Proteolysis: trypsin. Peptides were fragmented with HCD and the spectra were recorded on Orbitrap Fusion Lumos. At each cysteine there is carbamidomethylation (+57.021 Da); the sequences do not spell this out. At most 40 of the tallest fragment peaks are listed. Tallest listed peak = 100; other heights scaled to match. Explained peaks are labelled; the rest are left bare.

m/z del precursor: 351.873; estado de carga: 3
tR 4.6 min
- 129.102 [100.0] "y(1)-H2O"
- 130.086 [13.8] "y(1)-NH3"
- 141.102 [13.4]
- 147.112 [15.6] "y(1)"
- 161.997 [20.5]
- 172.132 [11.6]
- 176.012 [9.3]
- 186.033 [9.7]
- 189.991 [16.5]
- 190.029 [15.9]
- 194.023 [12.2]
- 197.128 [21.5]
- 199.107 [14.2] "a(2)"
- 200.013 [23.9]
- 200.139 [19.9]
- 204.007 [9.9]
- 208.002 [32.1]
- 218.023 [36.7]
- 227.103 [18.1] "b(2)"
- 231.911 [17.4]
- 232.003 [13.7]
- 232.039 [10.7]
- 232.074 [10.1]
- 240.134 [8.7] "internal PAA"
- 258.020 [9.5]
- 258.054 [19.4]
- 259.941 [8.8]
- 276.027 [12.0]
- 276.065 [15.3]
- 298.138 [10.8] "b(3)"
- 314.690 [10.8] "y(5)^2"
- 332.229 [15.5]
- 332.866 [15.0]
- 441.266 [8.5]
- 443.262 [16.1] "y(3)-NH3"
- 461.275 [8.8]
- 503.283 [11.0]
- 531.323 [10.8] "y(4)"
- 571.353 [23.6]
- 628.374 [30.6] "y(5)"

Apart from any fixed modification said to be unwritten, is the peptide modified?
Yes. Reportable: a diglycine remnant of ubiquitin on K8.

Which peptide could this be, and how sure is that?
PEAKPAAK[+114.0429]K (confident, 99%)

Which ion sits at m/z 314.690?
Ion: y(5)^2. m/z: 314.690. Corresponds to the last 5 residues (PAAKK), charge 2+.

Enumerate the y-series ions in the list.
y1, y4 and y5.

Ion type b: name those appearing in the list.
b2 and b3.